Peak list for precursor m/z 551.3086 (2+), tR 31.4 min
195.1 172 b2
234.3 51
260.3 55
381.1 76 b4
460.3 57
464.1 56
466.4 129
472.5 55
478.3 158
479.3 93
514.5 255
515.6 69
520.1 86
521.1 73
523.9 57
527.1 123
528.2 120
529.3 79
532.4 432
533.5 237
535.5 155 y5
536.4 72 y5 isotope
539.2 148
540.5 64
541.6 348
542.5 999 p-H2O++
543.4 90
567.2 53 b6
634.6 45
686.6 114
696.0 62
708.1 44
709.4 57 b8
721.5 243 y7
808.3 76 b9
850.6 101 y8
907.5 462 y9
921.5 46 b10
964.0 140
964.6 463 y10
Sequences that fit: {"HGGESVAAVLR(+6)": 0.99}
Chemical formula: C40[13C]6H78N16O15 | Theoretical neutral mass: 1100.6034 Da | Bonds covered: 8 of 10 | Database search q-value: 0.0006 | Organism: Mus musculus | Precursor neutral mass: 1100.603 Da | Stretches of unproven order: S5-V6

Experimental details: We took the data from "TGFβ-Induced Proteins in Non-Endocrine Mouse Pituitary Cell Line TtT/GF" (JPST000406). Species sampled: Mus musculus. Experimental condition: strain: TtT/GF; material: cultured cells; silac mix: vehicle (light) and SB431542 TGFβ receptor I inhibitor (heavy); fraction: fraction 13. Proteins were proteolysed with trypsin. MS/MS acquired on LTQ Orbitrap. Fragment tolerance: 0.5 m/z.